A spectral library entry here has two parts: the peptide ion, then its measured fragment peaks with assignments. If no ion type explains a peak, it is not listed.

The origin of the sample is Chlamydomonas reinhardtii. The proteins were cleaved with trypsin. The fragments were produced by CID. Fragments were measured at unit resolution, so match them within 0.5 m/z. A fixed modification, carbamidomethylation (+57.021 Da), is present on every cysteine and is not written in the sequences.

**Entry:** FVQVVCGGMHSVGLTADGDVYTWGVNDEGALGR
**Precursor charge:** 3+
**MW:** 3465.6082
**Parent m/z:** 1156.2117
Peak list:
602.33 <7.4%> "y6"
717.43 <7.7%> "y7"
831.43 <37.7%> "y8"
832.44 <16.5%> "y8+i"
930.54 <16.9%> "y9"
966.14 <14.4%> "b19²⁺"
987.52 <100.0%> "y10"
988.48 <42.7%> "y10+i"
1006.71 <13.4%> "b20-H2O²⁺"
1015.71 <31.0%> "b20²⁺"
1083.69 <17.1%> "y21²⁺"
1097.39 <39.8%> "b21²⁺"
1138.78 <18.4%> "b22-H2O²⁺"
1173.60 <39.1%> "y11"
1174.57 <21.8%> "y11+i"
1240.92 <34.3%> "b23²⁺"
1269.37 <12.8%> "b24²⁺"
1274.67 <47.5%> "y12"
1275.68 <34.1%> "y12+i"
1301.67 <25.9%> "b12"
1302.68 <17.6%> "b12+i"
1318.95 <24.5%> "b25²⁺"
1376.03 <9.0%> "b26²⁺"
1437.75 <45.2%> "y13"
1438.74 <39.3%> "y13+i"
1447.97 <8.1%> "y28²⁺"
1471.71 <21.6%> "b14"
1472.72 <21.1%> "b14+i"
1497.60 <8.8%> "b28²⁺ or y29²⁺"
1562.01 <12.8%> "b30²⁺"
1572.79 <7.3%> "b15"
1618.56 <26.1%> "b31²⁺"
ID confidence: confident